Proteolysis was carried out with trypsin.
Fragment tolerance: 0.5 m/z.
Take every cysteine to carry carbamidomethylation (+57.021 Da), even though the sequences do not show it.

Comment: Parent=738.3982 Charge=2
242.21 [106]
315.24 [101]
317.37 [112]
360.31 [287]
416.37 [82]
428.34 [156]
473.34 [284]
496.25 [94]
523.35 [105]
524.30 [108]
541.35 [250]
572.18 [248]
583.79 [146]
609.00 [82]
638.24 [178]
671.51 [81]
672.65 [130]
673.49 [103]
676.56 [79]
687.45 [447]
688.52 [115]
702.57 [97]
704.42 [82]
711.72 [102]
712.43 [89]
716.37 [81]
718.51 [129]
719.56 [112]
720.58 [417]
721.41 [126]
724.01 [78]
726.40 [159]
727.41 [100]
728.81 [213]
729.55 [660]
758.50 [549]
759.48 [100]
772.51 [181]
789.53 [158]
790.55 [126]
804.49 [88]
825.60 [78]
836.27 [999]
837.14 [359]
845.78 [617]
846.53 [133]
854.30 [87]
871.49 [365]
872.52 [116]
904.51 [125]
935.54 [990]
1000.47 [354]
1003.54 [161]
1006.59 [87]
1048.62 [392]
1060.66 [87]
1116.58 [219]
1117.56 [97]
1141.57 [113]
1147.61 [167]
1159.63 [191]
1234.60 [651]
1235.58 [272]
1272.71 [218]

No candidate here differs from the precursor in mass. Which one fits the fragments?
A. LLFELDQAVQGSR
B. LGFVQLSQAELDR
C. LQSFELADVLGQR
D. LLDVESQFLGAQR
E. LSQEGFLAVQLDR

LQSFELADVLGQR (C).

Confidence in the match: 0.99
Annotation: {"y3": 360.31, "y4": 473.34, "y5": 572.18, "y6": 687.45, "y7": 758.50, "y8": 871.49, "y9": 1000.47, "y10": 1147.61, "y11": 1234.60, "b2": 242.21, "b6": 718.51, "b7": 789.53, "b8": 904.51, "b9": 1003.54, "b10": 1116.58, "parent-H2O(2+)": 729.55, "y6 iso1": 688.52, "y7 iso1": 759.48, "y8 iso1": 872.52, "b10 iso1": 1117.56, "y11 iso1": 1235.58}